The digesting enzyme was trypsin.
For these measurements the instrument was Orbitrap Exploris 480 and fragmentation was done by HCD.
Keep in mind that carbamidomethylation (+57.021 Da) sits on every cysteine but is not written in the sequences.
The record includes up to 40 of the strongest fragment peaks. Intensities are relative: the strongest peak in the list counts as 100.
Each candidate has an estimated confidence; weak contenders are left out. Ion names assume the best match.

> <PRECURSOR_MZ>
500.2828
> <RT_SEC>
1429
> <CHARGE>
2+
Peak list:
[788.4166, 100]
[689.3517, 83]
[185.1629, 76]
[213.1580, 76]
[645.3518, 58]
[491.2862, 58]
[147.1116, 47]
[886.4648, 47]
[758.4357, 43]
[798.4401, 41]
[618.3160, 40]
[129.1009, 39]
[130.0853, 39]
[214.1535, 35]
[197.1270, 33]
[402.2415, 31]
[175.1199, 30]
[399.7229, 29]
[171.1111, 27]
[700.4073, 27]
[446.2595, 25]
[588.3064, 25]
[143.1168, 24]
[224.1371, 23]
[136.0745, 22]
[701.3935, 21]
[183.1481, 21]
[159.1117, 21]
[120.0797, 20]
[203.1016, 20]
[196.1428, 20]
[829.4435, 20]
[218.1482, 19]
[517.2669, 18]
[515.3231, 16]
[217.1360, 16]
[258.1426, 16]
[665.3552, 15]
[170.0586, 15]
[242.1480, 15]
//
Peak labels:
y1 +R	175.1199
y3 +QV	402.2415
y4 +L	515.3231
y6 +GQ	700.4073
y7 +E	829.4435
y8 +G	886.4648
b2 +LG	171.1111
a2	143.1168
Putative IDs: {"LGEGQLQVR": 0.99}
PTMs: none
Formula: C42H74N14O14
Error: +0.2 ppm
Matched intensity: 16%
Bonds covered: 6 of 8
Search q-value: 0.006
Stretches of unproven order: G4-Q5, Q7-V8